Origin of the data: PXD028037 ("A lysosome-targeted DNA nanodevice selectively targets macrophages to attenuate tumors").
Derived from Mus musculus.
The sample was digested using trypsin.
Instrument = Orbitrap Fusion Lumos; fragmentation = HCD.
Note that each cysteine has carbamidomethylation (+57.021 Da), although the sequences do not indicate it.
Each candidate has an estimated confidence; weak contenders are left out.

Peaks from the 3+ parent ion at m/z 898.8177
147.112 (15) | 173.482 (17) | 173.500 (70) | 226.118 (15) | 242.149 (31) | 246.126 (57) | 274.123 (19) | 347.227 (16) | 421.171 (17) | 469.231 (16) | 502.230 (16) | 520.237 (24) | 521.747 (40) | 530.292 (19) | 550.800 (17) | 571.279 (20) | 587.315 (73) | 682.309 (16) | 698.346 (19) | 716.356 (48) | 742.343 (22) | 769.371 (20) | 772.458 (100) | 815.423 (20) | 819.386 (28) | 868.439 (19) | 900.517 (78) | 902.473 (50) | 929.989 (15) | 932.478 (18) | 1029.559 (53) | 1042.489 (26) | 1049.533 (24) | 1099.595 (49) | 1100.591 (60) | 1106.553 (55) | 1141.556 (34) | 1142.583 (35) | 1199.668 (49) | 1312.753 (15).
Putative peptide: CLPLEETQAVLQLGIEGAPQSLSIK - high, 90%
Mods: only the fixed ones | Mass error: +0.1 ppm | Matched intensity: 39% | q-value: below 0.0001 | Organism: Mus musculus | Observed mass: 2693.431 Da | Order not fixed by the main ion series: C1-L2, P3-E6, T7-A9, L11-Q12, G14-I15, G17-A18, P19-L22, S23-I24
Peak annotations: y1 at 147.112, y3 at 347.227, y7 at 772.458, y9 at 900.517, y10 at 1029.559, y12 at 1199.668, y13 at 1312.753, b2 at 274.123, b6 at 742.343, b9 at 1042.489, b10 at 1141.556, a2 at 246.126, internal-GAP at 226.118, internal-PLEE at 469.231
Likely interfering peptide: SADFVVEAIGDDVGTLGFSVEGPSQAK/3 at m/z 899.11, with b4 at 421.171, b5 at 520.237, y5 at 530.292, y6 at 587.315, y7 at 716.356, y8 at 815.423, b8 at 819.386, b9 at 932.478, y10 at 1049.533, y11 at 1106.553